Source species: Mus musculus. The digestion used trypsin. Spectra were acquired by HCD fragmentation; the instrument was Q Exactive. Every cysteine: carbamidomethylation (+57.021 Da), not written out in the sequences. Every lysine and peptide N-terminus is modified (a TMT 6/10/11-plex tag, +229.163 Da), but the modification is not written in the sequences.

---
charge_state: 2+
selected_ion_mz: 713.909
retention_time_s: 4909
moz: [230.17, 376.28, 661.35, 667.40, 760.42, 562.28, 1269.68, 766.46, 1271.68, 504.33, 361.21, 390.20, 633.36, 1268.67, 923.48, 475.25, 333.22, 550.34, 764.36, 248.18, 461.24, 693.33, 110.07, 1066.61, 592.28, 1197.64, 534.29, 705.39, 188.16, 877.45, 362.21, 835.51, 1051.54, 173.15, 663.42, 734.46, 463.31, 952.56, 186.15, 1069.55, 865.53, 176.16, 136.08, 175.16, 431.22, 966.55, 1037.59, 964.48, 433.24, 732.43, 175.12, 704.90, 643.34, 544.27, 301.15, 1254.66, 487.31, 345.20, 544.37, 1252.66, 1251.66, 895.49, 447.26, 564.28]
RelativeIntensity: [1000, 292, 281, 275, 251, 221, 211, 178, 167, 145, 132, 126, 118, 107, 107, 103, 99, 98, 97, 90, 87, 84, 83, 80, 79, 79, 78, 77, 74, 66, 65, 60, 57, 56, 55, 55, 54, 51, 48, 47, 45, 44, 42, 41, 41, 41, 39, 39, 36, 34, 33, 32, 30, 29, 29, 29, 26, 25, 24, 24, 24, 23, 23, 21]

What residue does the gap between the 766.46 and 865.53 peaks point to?
They sit 99.07 apart, and that matches valine (V) (residue mass 99.07).

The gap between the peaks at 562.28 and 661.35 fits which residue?
Taking the difference yields 99.07, in agreement with valine (V), residue mass 99.07.

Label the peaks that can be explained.
136.08,imm(Y)
230.17,whole tag
301.15,internal NSV
333.22,a1
361.21,b1
362.21,internal VVY
376.28,y1
447.26,a2
475.25,b2
487.31,y2-NH3
504.33,y2
534.29,a3
544.27,b3-H2O
562.28,b3
633.36,a4
643.34,b4-H2O
661.35,b4
667.40,y3
705.39,precursor-NH3++
732.43,a5
760.42,b5
766.46,y4
865.53,y5
895.49,a6
923.48,b6
952.56,y6
1051.54,b7
1066.61,y7

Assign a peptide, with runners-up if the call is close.
  MNSVVYQK (confidence 99%)
Probable co-eluting peptide: CAMTALSSK/2 at m/z 713.90, with b2 461.24, y2 463.31, y3 550.34, b3 592.28, y4 663.42, b4 693.33, y5 734.46, b5 764.36, y6 835.51, b6 877.45, b7 964.48, y7 966.55, y8 1037.59